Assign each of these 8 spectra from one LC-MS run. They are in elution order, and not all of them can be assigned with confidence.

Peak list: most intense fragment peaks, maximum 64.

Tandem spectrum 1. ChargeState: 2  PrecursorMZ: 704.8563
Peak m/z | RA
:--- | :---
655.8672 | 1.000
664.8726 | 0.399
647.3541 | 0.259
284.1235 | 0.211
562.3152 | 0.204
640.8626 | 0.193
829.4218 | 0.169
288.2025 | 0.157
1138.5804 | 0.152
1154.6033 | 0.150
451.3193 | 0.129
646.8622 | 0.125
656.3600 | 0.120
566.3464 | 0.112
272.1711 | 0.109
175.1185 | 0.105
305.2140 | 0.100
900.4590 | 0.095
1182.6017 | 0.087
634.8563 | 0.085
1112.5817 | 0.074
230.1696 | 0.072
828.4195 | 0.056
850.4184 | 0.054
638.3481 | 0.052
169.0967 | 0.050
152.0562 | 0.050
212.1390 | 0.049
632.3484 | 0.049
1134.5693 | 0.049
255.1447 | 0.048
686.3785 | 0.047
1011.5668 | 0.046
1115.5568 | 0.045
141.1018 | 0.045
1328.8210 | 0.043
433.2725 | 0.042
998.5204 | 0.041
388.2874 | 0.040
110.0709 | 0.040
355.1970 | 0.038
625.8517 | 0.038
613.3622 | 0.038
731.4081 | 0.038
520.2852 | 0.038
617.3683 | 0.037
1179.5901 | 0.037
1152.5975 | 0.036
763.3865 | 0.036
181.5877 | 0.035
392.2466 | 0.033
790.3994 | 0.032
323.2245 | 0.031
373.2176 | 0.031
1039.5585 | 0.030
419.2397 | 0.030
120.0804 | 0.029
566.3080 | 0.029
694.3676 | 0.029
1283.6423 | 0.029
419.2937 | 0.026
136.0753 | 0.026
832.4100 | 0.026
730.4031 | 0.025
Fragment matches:
y1: 175.12
y2: 272.17
y3: 419.24
y4: 566.31
y5: 694.37
y2-NH3: 255.14
y6-H3PO4: 763.39
y7-H3PO4: 850.42
b3-H3PO4: 617.37
b4-H3PO4^2: 373.22
b6-H3PO4: 1039.56
b6-H3PO4^2: 520.29
prec-H3PO4^2: 655.87
F immonium: 120.08
tag ion: 305.21
Potential peptides:
- [TMTpro]-RSS[Phospho]QFFPR, 75%
- [TMTpro]-RS[Phospho]SQFFPR, 25%
Too few site-determining ions to place the modification firmly.

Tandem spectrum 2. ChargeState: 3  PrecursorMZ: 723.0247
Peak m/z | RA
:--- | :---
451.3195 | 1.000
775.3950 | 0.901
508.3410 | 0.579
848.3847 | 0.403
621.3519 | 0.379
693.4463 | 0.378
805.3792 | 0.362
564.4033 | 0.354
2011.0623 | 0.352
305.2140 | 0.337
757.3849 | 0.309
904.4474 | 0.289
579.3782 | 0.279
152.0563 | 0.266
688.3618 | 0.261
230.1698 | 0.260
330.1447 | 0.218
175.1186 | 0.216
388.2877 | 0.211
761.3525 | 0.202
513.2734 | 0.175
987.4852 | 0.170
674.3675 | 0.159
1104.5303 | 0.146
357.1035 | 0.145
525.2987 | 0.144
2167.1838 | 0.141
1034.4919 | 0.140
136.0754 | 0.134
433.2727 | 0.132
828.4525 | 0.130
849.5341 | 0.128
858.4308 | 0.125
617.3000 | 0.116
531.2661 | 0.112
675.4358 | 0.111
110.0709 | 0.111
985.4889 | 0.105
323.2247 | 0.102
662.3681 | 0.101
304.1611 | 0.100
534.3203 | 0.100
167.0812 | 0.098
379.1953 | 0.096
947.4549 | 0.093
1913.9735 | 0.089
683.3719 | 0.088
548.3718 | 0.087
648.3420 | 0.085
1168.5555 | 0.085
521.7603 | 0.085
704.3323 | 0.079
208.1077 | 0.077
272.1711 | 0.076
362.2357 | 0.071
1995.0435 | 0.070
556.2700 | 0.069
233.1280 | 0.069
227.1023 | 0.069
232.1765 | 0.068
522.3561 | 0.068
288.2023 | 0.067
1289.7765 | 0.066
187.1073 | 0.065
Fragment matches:
y1: 451.32
y2: 564.40
y3: 693.45
y5: 849.53
b1: 433.27
b2: 534.32
b3: 621.35
y3-H2O: 675.44
tag ion: 305.21
Potential peptides:
- [TMTpro]-QTSSS[Phospho]PEGC[Carbamidomethyl]GVEIK[TMTpro], 75%
- [TMTpro]-QTSS[Phospho]SPEGC[Carbamidomethyl]GVEIK[TMTpro], 20%
Too few site-determining ions to place the modification firmly.

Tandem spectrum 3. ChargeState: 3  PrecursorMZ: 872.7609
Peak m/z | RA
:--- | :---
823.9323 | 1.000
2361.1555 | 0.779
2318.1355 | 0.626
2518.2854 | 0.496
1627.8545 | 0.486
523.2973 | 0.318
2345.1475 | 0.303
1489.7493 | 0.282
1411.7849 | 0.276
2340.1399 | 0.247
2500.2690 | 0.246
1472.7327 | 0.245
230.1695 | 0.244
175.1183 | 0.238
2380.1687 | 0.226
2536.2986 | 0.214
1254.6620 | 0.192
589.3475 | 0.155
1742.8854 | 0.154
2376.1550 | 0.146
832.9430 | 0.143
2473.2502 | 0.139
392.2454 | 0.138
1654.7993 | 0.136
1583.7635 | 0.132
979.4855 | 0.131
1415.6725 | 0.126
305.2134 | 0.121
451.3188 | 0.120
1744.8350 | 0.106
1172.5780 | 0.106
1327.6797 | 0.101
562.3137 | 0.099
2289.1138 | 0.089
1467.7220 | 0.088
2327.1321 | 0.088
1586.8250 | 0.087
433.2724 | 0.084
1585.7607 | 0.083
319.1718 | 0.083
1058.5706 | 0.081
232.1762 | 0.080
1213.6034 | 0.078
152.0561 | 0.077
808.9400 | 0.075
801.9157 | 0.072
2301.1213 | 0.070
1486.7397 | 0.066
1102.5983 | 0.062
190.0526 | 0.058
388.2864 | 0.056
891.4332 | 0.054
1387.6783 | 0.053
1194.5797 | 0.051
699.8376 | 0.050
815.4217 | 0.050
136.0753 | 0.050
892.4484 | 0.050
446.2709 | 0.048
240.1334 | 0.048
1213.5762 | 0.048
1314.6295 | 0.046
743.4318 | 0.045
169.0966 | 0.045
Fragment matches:
y1: 175.12
y5: 589.35
y8: 892.45
y9: 979.49
y10: 1411.78
y12: 1627.85
y13: 1742.89
b1: 392.25
b3-H3PO4: 562.31
b6-H3PO4: 891.43
tag ion: 305.21
Potential peptides:
- [TMTpro]-STS[Phospho]VDDTDK[TMTpro]SSSEAIMVR, 55%
- [TMTpro]-ST[Phospho]SVDDTDK[TMTpro]SSSEAIMVR, 45%
Too few site-determining ions to place the modification firmly.

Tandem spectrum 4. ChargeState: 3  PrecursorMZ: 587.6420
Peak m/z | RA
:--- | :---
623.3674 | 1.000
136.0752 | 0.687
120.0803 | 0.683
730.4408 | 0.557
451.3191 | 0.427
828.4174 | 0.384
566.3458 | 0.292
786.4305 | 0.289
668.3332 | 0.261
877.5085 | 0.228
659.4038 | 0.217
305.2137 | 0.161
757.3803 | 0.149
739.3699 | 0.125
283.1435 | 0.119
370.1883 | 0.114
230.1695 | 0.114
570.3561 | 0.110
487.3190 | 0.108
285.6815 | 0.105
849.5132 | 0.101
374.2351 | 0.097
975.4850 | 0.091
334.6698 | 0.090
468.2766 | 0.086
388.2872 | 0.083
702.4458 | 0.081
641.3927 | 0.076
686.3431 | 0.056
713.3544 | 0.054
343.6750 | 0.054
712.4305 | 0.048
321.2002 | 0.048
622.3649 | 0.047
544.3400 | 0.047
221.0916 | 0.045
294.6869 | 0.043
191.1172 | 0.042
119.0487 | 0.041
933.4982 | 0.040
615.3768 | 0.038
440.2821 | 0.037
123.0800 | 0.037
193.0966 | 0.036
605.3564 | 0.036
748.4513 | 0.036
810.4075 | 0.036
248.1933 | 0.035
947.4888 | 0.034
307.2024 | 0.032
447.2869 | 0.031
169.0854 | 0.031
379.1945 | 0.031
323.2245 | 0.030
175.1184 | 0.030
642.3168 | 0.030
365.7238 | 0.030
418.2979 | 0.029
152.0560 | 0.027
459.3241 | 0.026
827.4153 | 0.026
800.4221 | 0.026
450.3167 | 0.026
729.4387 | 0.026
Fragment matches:
y1: 451.32
y2: 566.35
y3: 623.37
y4: 786.43
y5: 933.50
b3: 686.34
b4: 757.38
b5: 828.42
b6: 975.49
y3-H2O: 605.36
b2-H3PO4: 487.32
b3-H2O: 668.33
b4-H3PO4: 659.40
b4-H2O: 739.37
b5-H3PO4: 730.44
b5-H2O: 810.41
b6-H3PO4: 877.51
a5: 800.42
a6: 947.49
int YG-CO: 193.10
int YG: 221.09
F immonium: 120.08
Y immonium: 136.08
tag ion: 305.21
Potential peptides:
- [TMTpro]-S[Phospho]LTAAFYGDK[TMTpro], 99%
Error: -0.1 ppm

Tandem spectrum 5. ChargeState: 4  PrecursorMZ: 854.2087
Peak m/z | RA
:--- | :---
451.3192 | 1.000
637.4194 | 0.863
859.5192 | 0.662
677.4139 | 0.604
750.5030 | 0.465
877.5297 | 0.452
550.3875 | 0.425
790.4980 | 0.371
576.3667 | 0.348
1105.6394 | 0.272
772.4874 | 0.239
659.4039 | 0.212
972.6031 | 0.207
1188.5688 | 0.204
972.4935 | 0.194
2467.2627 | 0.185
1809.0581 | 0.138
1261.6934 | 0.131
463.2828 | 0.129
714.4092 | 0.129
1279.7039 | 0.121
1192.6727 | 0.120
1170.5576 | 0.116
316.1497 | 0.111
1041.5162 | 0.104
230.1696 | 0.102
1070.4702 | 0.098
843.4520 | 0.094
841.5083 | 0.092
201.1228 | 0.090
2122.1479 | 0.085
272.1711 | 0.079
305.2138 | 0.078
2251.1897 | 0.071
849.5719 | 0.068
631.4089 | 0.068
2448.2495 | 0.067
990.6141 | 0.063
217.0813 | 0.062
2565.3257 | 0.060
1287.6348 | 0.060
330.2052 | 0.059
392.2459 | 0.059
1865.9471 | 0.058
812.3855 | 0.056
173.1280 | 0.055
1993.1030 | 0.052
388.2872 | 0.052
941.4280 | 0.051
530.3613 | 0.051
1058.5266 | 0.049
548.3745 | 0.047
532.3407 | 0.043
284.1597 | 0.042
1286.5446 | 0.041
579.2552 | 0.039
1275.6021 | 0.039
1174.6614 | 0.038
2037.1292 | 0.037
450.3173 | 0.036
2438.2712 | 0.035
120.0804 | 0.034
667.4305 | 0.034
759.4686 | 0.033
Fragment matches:
y1: 451.32
y2: 550.39
y3: 637.42
y4: 750.50
y5: 849.57
b1: 392.25
b2: 463.28
b3: 576.37
b4: 677.41
b5: 790.50
b6: 877.53
b7: 990.61
b8: 1105.64
b9: 1192.67
b10: 1279.70
b12: 1809.06
y13-H3PO4: 2037.13
b4-H2O: 659.40
b5-H2O: 772.49
b6-H2O: 859.52
b7-H2O: 972.60
b9-H2O: 1174.66
b10-H2O: 1261.69
b14-H3PO4: 1993.10
b15-H3PO4: 2122.15
b16-H3PO4: 2251.19
b18-H3PO4: 2467.26
a3: 548.37
int LS-CO: 173.13
int LS: 201.12
int ES: 217.08
int SLD: 316.15
int PK[TMTpro]: 530.36
int PK[TMTpro]S[Phospho]D: 812.39
int PK[TMTpro]S[Phospho]DE: 941.43
int PK[TMTpro]S[Phospho]DEE: 1070.47
tag ion: 305.21
Potential peptides:
- [TMTpro]-SALTLSLDSSPK[TMTpro]S[Phospho]DEESEVISVK[TMTpro], 75%
- [TMTpro]-SALTLSLDSSPK[TMTpro]SDEES[Phospho]EVISVK[TMTpro], 15%
- [TMTpro]-SALTLSLDSS[Phospho]PK[TMTpro]SDEESEVISVK[TMTpro], 10%
Too few site-determining ions to place the modification firmly.

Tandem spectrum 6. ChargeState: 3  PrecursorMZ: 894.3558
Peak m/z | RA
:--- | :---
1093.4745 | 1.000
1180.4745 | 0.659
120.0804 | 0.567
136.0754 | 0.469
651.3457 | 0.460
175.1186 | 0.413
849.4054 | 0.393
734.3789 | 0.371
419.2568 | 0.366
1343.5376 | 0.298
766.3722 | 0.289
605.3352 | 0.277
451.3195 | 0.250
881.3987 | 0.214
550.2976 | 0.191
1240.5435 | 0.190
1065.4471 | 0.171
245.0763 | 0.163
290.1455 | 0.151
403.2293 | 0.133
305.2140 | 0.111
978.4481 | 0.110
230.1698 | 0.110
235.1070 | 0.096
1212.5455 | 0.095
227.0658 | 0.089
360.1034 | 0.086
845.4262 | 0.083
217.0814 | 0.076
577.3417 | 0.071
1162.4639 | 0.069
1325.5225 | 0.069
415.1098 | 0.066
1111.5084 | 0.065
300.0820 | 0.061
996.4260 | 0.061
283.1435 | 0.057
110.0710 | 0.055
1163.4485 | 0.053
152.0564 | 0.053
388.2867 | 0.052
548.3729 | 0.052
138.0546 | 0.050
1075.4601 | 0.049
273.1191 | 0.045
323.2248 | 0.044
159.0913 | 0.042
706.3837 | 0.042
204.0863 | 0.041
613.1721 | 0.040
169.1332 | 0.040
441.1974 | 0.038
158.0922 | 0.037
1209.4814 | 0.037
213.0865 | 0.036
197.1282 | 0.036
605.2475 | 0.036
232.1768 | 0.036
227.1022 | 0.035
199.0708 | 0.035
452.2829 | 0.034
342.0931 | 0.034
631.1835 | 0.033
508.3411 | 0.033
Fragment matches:
y1: 175.12
y2: 290.15
y3: 403.23
y4: 550.30
y5: 651.35
y6: 766.37
y7: 881.40
y8: 996.43
b1: 419.26
b2: 605.34
b3: 734.38
b4: 849.41
b5: 978.45
b6: 1093.47
b7: 1240.54
y1-NH3: 158.09
y2-NH3: 273.12
y9-H3PO4: 1065.45
y10-H3PO4: 1180.47
y11-H3PO4: 1343.54
b6-H2O: 1075.46
a2: 577.34
a3: 706.38
a7: 1212.55
int DT-H2O: 199.07
int DT: 217.08
int ED-H2O: 227.07
int ED: 245.08
int DED-H2O: 342.09
int DED: 360.10
F immonium: 120.08
Y immonium: 136.08
W immonium: 159.09
tag ion: 305.21
Potential peptides:
- [TMTpro]-NWEDEDFYDS[Phospho]DDDTFLDR, 99%
Error: +0.2 ppm

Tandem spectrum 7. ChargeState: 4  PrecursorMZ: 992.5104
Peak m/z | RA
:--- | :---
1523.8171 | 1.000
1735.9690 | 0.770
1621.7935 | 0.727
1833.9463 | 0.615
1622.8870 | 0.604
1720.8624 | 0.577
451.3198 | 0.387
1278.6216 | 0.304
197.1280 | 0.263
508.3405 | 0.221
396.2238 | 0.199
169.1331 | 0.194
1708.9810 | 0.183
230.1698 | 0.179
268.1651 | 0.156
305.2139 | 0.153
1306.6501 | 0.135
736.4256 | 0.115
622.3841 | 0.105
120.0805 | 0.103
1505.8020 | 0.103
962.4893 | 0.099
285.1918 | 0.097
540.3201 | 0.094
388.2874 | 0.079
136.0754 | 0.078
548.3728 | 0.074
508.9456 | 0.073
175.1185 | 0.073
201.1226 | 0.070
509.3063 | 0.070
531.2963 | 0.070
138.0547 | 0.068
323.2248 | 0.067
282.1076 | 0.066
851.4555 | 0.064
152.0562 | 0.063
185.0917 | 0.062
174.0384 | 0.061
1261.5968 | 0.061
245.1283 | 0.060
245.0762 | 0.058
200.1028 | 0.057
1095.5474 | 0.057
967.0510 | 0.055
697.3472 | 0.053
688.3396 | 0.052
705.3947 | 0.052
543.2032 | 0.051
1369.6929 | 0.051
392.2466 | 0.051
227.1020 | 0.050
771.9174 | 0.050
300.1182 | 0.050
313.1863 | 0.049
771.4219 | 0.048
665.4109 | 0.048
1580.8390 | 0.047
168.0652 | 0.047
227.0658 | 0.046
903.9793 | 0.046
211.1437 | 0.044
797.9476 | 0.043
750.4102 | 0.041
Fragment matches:
y1: 451.32
y2: 508.34
y3: 622.38
y4: 736.43
y5: 851.46
y9: 1278.62
b1: 392.25
b6: 1306.65
b7^2: 697.35
b9: 1621.79
b10: 1720.86
b11: 1833.95
y6-NH3: 962.49
y9-NH3: 1261.60
b5-H3PO4^2: 540.32
b7-H2O^2: 688.34
b9-H3PO4: 1523.82
b10-H3PO4: 1622.89
b11-H3PO4: 1735.97
int PV-CO: 169.13
int PS: 185.09
int PV: 197.13
int AQ: 200.10
int SL: 201.12
int IP: 211.14
int PVA: 268.17
int PSD-H2O: 282.11
int PSD: 300.12
int AQL: 313.19
int PVAQ: 396.22
int PVAQL: 509.31
int PSDQD: 543.20
tag ion: 305.21
Potential peptides:
- [TMTpro]-SGES[Phospho]K[TMTpro]ESLDVIPVAQLLSM[Oxidation]PSDQDNNGK[TMTpro], 85%
- none of these, 15%
Error: +0.3 ppm

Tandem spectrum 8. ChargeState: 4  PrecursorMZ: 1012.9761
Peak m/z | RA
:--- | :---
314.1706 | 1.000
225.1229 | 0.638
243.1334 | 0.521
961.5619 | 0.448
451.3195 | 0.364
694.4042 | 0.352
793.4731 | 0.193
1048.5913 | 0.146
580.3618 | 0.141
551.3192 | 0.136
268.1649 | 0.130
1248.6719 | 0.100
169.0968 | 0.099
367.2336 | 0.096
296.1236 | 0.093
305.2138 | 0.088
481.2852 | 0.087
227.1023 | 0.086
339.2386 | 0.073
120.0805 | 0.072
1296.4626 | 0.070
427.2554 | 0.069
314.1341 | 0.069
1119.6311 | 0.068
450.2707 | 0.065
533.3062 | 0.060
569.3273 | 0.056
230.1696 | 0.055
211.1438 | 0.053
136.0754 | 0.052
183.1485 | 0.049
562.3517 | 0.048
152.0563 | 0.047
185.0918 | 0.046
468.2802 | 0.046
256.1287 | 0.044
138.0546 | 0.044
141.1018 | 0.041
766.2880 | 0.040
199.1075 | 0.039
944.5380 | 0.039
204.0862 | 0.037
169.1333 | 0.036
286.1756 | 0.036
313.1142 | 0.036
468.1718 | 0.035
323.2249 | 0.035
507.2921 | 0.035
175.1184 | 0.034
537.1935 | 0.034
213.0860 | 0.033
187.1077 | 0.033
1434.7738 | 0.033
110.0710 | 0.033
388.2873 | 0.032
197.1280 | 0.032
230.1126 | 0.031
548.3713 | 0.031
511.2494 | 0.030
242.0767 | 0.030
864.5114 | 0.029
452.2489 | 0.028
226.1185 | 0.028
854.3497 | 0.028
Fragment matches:
y1: 451.32
y2: 580.36
y5: 864.51
y6: 961.56
y6^2: 481.29
y7: 1048.59
y8: 1119.63
y9: 1248.67
y11: 1434.77
b2: 243.13
b3: 314.17
b4: 427.26
b8: 793.47
y2-H2O: 562.35
y6-NH3: 944.54
y8-H2O^2: 551.32
b2-H2O: 225.12
a3: 286.18
int PA-CO: 141.10
int PA: 169.10
int IP-CO: 183.15
int SP: 185.09
int SV: 187.11
int PE-CO: 199.11
int IP: 211.14
int PD: 213.09
int PE: 227.10
int ASP: 256.13
int PLG: 268.16
int PDT-H2O: 296.12
int PDT: 314.13
int PLGV: 367.23
int PLGVT: 468.28
int PAVNE: 511.25
Y immonium: 136.08
tag ion: 305.21
Potential peptides:
- [Acetyl]-SIAIPLGVTT[Phospho]PDTSYSDM[Oxidation]AAGSDPESVEASPAVNEK[TMTpro], 45%
- [Acetyl]-SIAIPLGVT[Phospho]TPDTSYSDM[Oxidation]AAGSDPESVEASPAVNEK[TMTpro], 20%
- [Acetyl]-SIAIPLGVTTPDTS[Phospho]YSDM[Oxidation]AAGSDPESVEASPAVNEK[TMTpro], 10%
- [Acetyl]-SIAIPLGVTTPDTSYS[Phospho]DM[Oxidation]AAGSDPESVEASPAVNEK[TMTpro], 5%
- none of these, 20%
Too few site-determining ions to place the modification firmly.

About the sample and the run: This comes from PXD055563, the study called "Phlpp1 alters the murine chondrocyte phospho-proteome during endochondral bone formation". The analysed material came from Mus musculus. Experimental condition: material: chondrocytes; extract: phosphopeptide enriched (Fe-NTA); fraction: 03. The peptides result from digestion with trypsin. Run on Orbitrap Fusion Lumos.